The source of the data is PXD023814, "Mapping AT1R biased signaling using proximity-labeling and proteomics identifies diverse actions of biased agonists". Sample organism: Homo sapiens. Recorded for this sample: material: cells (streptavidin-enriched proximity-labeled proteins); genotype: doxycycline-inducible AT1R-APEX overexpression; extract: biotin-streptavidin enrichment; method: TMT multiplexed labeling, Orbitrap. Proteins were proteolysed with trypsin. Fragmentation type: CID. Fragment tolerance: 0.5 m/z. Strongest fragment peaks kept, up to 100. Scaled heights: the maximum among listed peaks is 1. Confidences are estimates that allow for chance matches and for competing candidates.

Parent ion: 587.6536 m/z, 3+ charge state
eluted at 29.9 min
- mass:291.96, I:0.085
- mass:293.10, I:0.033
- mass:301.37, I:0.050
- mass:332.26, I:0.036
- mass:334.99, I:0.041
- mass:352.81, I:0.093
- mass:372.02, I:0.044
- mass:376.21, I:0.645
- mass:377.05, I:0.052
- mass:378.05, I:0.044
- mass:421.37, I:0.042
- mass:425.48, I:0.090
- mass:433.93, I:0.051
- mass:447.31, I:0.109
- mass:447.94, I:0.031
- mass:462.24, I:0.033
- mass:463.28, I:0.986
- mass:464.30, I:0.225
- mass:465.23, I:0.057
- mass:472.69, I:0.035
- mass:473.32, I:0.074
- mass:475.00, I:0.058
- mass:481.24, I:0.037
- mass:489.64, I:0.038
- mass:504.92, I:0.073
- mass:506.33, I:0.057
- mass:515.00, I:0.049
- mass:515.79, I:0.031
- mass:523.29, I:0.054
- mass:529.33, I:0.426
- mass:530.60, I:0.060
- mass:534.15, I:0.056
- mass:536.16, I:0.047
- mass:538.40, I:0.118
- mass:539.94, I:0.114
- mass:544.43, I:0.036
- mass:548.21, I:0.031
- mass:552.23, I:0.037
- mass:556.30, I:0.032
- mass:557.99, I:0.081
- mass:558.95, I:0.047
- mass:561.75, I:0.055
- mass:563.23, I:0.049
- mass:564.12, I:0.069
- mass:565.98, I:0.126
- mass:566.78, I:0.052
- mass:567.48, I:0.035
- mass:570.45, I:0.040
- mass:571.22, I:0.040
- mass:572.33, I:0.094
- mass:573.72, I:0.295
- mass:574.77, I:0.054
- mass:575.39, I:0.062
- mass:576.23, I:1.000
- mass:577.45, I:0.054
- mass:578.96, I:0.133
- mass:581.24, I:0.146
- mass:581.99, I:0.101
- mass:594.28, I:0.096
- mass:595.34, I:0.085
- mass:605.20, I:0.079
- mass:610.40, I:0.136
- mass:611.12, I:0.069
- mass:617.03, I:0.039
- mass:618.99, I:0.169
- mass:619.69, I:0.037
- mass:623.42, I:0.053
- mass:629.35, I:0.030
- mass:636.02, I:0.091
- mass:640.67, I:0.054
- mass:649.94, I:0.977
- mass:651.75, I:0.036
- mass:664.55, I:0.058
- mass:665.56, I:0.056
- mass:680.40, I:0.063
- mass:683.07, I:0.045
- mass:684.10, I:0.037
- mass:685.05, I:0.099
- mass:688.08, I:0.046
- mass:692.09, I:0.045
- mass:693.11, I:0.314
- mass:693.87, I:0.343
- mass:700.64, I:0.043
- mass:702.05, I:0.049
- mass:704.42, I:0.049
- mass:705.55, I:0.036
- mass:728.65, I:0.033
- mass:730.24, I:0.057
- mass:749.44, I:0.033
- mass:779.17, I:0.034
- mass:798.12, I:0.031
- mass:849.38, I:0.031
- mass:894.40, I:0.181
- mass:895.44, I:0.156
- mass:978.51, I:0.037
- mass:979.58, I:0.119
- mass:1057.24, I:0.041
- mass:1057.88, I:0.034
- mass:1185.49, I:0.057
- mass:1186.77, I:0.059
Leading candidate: [+229.1629]-YAVTDDYQLSK[+229.1629] - 0.99
Theoretical neutral mass: 1759.9398 Da | Source protein: MAP kinase-activated protein kinase 3 (MAPKAPK3, Q16644) | Residues: 37-47 | Stretches of unproven order: A2-V3, T4-D6
Matched peaks: {"352.81": "y4++", "376.21": "y1", "377.05": "y1 iso1", "463.28": "y2", "529.33": "b7++", "563.23": "b3", "576.23": "y3", "581.99": "p-H2O+++", "649.94": "b9++", "685.05": "y10++", "693.11": "b10++", "704.42": "y4", "894.40": "b6", "1185.49": "b8"}